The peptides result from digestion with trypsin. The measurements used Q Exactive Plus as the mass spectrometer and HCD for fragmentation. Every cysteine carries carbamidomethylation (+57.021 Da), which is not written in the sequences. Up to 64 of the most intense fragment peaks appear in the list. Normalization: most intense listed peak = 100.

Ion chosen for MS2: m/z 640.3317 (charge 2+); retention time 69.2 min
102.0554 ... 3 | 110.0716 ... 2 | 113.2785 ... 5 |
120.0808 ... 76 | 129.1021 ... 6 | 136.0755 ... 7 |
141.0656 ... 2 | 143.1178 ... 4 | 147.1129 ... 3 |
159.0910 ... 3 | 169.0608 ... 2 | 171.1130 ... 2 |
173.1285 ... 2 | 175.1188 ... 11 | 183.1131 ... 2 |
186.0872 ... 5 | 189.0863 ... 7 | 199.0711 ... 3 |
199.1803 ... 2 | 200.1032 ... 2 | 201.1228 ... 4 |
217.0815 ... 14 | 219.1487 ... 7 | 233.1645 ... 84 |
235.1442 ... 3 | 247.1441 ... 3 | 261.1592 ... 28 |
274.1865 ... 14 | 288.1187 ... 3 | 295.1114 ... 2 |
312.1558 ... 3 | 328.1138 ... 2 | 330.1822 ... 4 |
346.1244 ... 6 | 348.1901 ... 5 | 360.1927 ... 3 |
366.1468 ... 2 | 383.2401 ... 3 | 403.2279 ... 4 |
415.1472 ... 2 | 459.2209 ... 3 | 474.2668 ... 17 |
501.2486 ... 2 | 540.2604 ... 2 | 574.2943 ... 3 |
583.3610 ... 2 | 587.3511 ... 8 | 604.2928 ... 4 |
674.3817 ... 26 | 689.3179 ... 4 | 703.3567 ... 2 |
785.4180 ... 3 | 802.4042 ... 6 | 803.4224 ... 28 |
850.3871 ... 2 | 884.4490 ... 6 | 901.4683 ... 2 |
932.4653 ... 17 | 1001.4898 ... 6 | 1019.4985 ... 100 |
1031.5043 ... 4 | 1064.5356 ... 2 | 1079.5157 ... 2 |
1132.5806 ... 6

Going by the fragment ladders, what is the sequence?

Neutral mass 1278.649 Da (precursor m/z 640.3317, 2+).

Beginning at water plus a proton (19.018), read the y ions from the C-terminus:
y1 175.1188: +156.1010 = R
y2 274.1865: +99.0677 = V
y3 403.2279: +129.0414 = E
y4 474.2668: +71.0389 = A
y5 587.3511: +113.0843 = L/I
y6 674.3817: +87.0306 = S
y7 803.4224: +129.0407 = E
y8 932.4653: +129.0429 = E
y9 1019.4985: +87.0332 = S
y10 1132.5806: +113.0821 = L/I
How far from the last y ion to MH+? 147.08 = F

In the b series, reading runs from the N-terminus and begins at a proton (1.007):
b2 261.1592: +260.1519 = perhaps F + L/I (order unknown)
b3 348.1901: +87.0309 = S

Assigned peptide FLSEESIAEVR, theoretical mass 1278.646 Da. Note that the steps do not separate L from I.

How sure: 99%
What each peak is: 102.0554 is E immonium, 120.0808 is F immonium, 173.1285 is int LS-CO, 175.1188 is y1, 183.1131 is int LS-H2O, 189.0863 is int SE-CO, 199.0711 is int SE-H2O, 201.1228 is int LS, 217.0815 is int SE, 233.1645 is a2, 261.1592 is b2, 274.1865 is y2, 328.1138 is int SEE-H2O, 330.1822 is b3-H2O, 346.1244 is int SEE, 348.1901 is b3, 403.2279 is y3, 459.2209 is b4-H2O, 474.2668 is y4, 501.2486 is y9-H2O²⁺, 587.3511 is y5, 674.3817 is y6, 785.4180 is y7-H2O, 803.4224 is y7, 932.4653 is y8, 1001.4898 is y9-H2O, 1019.4985 is y9, 1132.5806 is y10
Further peaks fit a co-eluting peptide: LTYVLDGDNIR/2 at m/z 639.84, with 574.2943 is y5, 689.3179 is y6, 802.4042 is y7, 901.4683 is y8, 1064.5356 is y9